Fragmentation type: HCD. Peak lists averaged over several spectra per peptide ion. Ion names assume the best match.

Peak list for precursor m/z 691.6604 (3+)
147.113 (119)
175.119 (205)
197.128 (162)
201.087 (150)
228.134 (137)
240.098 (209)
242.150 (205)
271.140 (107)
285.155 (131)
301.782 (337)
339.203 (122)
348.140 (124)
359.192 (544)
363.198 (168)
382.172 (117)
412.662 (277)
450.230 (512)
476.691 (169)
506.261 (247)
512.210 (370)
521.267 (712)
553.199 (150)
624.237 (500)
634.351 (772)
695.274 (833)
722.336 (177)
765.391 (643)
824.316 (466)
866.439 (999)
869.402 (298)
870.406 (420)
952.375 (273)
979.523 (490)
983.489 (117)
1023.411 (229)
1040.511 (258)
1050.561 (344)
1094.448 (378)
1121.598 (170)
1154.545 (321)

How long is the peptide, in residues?
The peptide is 20 residues long.

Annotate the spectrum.
175.119: y1; 363.198: y3; 450.230: y4; 521.267: y5; 634.351: y6; 765.391: y7; 866.439: y8; 979.523: y9; 1050.561: y10; 1121.598: y11; 553.199: b5; 624.237: b6; 695.274: b7; 348.140: b7(2+); 824.316: b8; 412.662: b8(2+); 952.375: b9; 476.691: b9(2+); 1023.411: b10; 512.210: b10(2+); 1094.448: b11; 201.087: int AE; 271.140: int QAA; 359.192: int IASS

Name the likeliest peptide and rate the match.
HQDGDAAEQAALTMIASSTR - 99%

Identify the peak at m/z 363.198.
The ion at m/z 363.198 is y3, corresponding to the last 3 residues (STR), charge 1+.

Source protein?
Galactonate operon transcriptional repressor (dgoR, P31460), residues 204 to 223.